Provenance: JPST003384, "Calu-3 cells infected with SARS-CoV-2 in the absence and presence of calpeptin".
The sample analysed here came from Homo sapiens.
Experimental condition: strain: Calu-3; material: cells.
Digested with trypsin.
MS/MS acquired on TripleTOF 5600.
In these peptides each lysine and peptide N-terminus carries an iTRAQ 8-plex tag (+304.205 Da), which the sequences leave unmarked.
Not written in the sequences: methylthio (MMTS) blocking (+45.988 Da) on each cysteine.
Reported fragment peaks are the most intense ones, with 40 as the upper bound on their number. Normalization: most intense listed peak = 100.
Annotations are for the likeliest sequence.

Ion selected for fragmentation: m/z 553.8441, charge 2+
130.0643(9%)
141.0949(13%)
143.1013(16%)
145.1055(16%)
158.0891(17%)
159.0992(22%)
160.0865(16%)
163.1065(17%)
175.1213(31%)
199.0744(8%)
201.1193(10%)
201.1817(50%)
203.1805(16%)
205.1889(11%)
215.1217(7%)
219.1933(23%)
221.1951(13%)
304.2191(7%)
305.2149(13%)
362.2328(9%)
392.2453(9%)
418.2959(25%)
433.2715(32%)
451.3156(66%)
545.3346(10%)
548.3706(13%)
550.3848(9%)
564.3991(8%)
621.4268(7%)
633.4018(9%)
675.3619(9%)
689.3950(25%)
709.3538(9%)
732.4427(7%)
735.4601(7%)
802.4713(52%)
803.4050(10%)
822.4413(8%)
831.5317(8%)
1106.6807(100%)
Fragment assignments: 175.1213 (y1 +R), 545.3346 (y5), 689.3950 (y7 +GS), 418.2959 (b1 +L), 732.4427 (b5), 831.5317 (b6 +V), 1106.6807 (prec), 305.2149 (tag ion)
Plausible peptides:
  LGSAVVTR (probable)
Theoretical neutral mass: 1105.6762 Da
Species: Homo sapiens
Measured neutral mass: 1105.674 Da
Stretches of unproven order: G2-S3, A4-V5